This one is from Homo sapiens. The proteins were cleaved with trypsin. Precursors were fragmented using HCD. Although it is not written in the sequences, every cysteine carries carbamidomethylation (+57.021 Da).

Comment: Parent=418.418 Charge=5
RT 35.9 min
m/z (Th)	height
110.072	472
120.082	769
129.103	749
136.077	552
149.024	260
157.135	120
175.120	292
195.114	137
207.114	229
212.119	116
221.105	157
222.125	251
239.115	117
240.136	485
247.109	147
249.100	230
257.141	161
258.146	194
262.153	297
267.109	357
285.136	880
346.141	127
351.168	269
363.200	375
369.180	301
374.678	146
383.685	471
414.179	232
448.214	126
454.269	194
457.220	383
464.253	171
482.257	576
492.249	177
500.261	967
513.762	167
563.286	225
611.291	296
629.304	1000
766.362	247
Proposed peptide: EKEIKEYAAIFHEHTSR [99%]
Mods: none; Bond coverage: 9 of 16; Source protein: Catenin alpha-3 (CTNNA3, Q9UI47); Location: 408-424; Species: Homo sapiens; Measured neutral mass: 2087.054 Da; Order not fixed by the main ion series: E1-K2, E3-A9
Peak annotations:
  110.07 Imm-H
  120.08 Imm-F
  136.08 Imm-Y
  175.12 y1
  221.11 internal HT-H2O
  239.12 internal HT
  240.14 b2-H2O
  249.10 internal HE-H2O
  257.14 internal FH-CO
  258.15 b2
  262.15 y2
  267.11 internal HE
  285.14 internal FH
  363.20 y3
  369.18 b3-H2O
  374.68 y6-H2O(2+)
  383.69 y6(2+)
  414.18 internal FHE
  448.21 y7-H2O(2+)
  457.22 y7(2+)
  492.25 internal KEYA
  500.26 y4
  513.76 y8(2+)
  611.29 y5-H2O
  629.30 y5
  766.36 y6